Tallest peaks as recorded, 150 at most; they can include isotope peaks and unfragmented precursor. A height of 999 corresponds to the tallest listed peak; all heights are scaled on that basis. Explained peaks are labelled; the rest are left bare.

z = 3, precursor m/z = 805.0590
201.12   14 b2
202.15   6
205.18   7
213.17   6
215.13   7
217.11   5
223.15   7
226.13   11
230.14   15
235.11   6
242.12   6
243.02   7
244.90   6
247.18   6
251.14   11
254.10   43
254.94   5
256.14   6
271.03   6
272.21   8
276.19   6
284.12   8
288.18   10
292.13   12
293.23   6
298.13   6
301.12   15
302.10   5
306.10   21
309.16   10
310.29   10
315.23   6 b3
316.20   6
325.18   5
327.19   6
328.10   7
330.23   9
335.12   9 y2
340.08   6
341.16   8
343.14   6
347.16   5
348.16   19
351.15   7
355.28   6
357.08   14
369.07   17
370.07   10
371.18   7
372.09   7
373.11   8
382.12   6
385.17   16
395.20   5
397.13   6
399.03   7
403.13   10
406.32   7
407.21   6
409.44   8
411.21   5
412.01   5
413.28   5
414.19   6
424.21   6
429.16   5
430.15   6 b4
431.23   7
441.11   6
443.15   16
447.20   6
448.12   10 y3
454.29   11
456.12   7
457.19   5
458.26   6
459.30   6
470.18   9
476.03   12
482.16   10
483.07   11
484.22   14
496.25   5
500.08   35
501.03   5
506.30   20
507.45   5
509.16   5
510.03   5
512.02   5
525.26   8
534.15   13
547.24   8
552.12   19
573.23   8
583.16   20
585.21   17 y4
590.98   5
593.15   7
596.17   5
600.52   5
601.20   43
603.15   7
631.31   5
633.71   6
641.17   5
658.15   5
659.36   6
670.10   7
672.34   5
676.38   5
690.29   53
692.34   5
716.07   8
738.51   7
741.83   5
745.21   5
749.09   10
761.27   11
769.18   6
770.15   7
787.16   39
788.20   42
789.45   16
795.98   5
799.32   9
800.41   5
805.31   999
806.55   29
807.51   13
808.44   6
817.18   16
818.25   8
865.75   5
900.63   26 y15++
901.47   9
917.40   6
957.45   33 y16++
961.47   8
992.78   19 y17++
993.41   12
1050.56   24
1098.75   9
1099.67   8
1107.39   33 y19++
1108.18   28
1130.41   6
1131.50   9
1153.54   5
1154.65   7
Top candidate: SINDAIADRPDDLTVTMHIC(cam)R - 99%
Backbone bonds with an ion: 8 of 20
Organism: Bacillus subtilis
Observed mass: 2412.155 Da
Residues the ladder does not order: S1-I2, A7-M17, C20-R21

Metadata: The biological material was derived from Bacillus subtilis subsp. subtilis NCIB 3610 = ATCC 6051 = DSM 10. Experimental condition: strain: NCIB 3610; material: pellicle biofilm cells; time: 28 h. Digestion protease: trypsin. These are HCD spectra. Fragment masses are of low resolution, good to about 0.5 m/z.